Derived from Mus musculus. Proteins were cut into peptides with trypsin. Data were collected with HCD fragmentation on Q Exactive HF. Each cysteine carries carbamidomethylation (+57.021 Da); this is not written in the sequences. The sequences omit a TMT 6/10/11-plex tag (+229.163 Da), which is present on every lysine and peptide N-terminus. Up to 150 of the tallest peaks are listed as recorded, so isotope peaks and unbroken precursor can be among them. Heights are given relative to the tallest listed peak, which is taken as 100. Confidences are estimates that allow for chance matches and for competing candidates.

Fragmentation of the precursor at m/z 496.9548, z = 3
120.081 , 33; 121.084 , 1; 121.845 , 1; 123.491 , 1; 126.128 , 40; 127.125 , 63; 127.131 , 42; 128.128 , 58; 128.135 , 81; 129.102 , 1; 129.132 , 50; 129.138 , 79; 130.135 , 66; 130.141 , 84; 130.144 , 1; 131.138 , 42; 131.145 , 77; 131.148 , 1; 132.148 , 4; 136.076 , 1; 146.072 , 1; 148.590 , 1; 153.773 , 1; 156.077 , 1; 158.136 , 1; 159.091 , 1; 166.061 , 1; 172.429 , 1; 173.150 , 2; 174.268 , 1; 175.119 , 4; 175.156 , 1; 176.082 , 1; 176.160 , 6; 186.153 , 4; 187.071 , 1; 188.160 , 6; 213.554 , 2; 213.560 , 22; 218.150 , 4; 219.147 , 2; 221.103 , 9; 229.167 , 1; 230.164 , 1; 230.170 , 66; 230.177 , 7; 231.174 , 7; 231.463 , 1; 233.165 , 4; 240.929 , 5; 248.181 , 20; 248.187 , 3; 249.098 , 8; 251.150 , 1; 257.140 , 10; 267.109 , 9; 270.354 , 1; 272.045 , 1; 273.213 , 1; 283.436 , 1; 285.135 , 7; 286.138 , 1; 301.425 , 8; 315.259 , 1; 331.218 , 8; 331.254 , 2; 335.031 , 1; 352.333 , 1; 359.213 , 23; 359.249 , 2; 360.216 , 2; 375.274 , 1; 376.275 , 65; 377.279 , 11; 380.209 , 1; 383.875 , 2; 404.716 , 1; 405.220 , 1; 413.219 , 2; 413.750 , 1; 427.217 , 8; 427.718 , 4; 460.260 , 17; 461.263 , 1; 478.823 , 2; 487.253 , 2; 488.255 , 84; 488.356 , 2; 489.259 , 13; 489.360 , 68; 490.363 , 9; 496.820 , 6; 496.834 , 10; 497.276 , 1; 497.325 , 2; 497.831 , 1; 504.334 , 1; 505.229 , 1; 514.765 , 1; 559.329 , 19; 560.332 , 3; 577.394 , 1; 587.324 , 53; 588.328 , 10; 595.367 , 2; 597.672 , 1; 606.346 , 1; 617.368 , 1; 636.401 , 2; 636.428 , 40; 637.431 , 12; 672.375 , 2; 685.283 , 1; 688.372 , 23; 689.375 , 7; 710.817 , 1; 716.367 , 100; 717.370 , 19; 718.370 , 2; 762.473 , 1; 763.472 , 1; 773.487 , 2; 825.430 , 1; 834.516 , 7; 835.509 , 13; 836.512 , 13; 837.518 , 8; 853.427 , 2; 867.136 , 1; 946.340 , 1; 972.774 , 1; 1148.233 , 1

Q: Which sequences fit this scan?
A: EEVEHFLK
Estimated probability: 0.99

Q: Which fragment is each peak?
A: 716.367 b(4), 488.255 b(2), 130.141 reporter, 128.135 reporter, 129.138 reporter, 131.145 reporter, 489.360 y(2), 230.170 cleaved tag, 130.135 reporter, 376.275 y(1), 127.125 reporter, 128.128 reporter, 587.324 b(3), 129.132 reporter, 131.138 reporter, 127.131 reporter, 126.128 reporter, 636.428 y(3), 120.081 immonium F, 359.213 b(1), 688.372 a(4), 559.329 a(3), 717.370 b(4) isotope, 460.260 a(2), 489.259 b(2) isotope, 637.431 y(3) isotope, 377.279 y(1) isotope, 588.328 b(3) isotope, 257.140 internal HF-CO, 490.363 y(2) isotope, 267.109 internal EH, 249.098 internal EH-H2O, 331.218 a(1), 427.217 b(5) 2+, 689.375 a(4) isotope, 231.174 cleaved tag isotope, 285.135 internal HF, 132.148 reporter isotope, 427.718 b(5) 2+ isotope, 560.332 a(3) isotope, 359.249 y(1)-NH3, 773.487 y(4), 853.427 b(5), 718.370 b(4) 2nd isotope, 360.216 b(1) isotope, 461.263 a(2) isotope, 825.430 a(5), 286.138 internal HF isotope, 131.148 reporter, 121.084 immonium F isotope, 130.144 reporter

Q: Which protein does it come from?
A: Apoptosis-resistant E3 ubiquitin protein ligase 1 (Arel1, Q8CHG5), residues 674 to 681.

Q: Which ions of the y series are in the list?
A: y1, y2, y3 and y4.

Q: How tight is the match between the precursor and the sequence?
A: The error is +2.4 ppm, given a calculated m/z of 496.9536.